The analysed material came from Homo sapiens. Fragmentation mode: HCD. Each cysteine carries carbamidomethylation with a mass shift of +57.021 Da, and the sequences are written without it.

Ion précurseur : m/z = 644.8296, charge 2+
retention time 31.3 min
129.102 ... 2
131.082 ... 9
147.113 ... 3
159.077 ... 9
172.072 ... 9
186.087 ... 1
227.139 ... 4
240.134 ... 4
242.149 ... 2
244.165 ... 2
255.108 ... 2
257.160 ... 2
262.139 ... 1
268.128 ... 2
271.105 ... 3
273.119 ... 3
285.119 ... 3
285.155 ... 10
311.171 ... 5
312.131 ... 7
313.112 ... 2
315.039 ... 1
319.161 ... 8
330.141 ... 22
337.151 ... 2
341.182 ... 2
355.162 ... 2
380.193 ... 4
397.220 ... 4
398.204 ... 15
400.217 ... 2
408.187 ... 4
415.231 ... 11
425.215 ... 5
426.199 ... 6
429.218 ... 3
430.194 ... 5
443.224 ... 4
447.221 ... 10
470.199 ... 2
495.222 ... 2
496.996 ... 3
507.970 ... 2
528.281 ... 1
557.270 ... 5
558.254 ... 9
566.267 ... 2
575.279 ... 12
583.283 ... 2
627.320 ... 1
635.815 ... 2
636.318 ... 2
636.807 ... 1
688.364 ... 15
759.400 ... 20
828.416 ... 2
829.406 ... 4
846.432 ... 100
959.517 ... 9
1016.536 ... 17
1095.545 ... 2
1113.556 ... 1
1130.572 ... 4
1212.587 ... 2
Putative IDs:
1) SANGISAIQQGDK (99%)
Calculated mass: 1287.6419 Da | Explained intensity: 81% | Backbone bonds with an ion: 11 of 12 | Protein match: Fanconi anemia group M protein (FANCM, Q8IYD8) | Taxon: Homo sapiens | Observed mass: 1287.645 Da | Residues the ladder does not order: S1-A2
Peak annotations: 147.113 y1, 262.139 y2, 319.161 y3, 447.221 y4, 575.279 y5, 688.364 y6, 759.400 y7, 846.432 y8, 959.517 y9, 1016.536 y10, 1130.572 y11, 159.077 b2, 273.119 b3, 330.141 b4, 443.224 b5, 129.102 y1-H2O, 430.194 y4-NH3, 557.270 y5-H2O, 558.254 y5-NH3, 828.416 y8-H2O, 829.406 y8-NH3, 1113.556 y11-NH3, 255.108 b3-H2O, 312.131 b4-H2O, 313.112 b4-NH3, 425.215 b5-H2O, 426.199 b5-NH3, 583.283 b7-H2O, 131.082 a2, 415.231 a5, 636.318 p-NH3²⁺, 172.072 int. NG, 186.087 int. AN, 242.149 int. IQ, 285.155 int. NGI, 400.217 int. SAIQ